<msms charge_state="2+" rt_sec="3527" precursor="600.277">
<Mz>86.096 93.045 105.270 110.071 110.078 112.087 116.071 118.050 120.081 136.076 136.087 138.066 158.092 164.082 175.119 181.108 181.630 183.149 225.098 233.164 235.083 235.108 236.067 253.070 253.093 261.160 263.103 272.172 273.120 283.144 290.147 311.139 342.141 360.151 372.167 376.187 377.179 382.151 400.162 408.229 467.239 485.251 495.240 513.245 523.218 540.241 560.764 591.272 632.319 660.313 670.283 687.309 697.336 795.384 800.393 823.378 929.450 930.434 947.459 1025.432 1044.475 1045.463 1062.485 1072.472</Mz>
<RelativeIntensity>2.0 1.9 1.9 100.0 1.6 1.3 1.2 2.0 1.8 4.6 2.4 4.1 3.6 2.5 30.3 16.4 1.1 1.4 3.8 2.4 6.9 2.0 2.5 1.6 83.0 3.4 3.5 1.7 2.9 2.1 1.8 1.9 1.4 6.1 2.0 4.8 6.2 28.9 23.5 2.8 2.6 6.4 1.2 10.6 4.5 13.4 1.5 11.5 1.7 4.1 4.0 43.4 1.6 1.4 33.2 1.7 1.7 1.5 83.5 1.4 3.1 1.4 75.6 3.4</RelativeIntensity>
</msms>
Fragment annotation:
- immonium L/I, 86.096
- immonium H, 110.071
- immonium R-NH3, 112.087
- immonium F, 120.081
- immonium Y, 136.076
- y1-NH3+, 158.092
- y1+, 175.119
- a2+, 225.098
- internal FI-CO, 233.164
- b2-H2O+, 235.083
- internal DF-CO, 235.108
- b2+, 253.093
- internal FI, 261.160
- internal DF, 263.103
- y2-NH3+, 273.120
- internal FY-CO, 283.144
- y2+, 290.147
- internal FY, 311.139
- y3-NH3+, 360.151
- a3+, 372.167
- internal DFI, 376.187
- y3+, 377.179
- b3-H2O+, 382.151
- b3+, 400.162
- internal FIF, 408.229
- a4+, 485.251
- b4-H2O+, 495.240
- b4+, 513.245
- y4-NH3+, 523.218
- y4+, 540.241
- parent-H2O++, 591.272
- a5+, 632.319
- b5+, 660.313
- y5-NH3+, 670.283
- y5+, 687.309
- a6+, 795.384
- y6+, 800.393
- b6+, 823.378
- y7-H2O+, 929.450
- y7-NH3+, 930.434
- y7+, 947.459
- b8+, 1025.432
- y8-H2O+, 1044.475
- y8-NH3+, 1045.463
- y8+, 1062.485
Potential peptides: {"HDFIFYSDR": "near certain, 99%"}
PTMs: none | Molecular formula: C56H74N14O16 | Calculated mass: 1198.5407 Da | Explained intensity: 92% | Backbone bonds with an ion: 8 of 8 | Order not shown by the fragments: none

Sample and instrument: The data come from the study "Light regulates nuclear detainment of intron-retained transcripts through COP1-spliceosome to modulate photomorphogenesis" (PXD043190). Sampled organism(s): Arabidopsis thaliana. The protease here was trypsin. The spectra come from Orbitrap Fusion, and fragmentation was by HCD.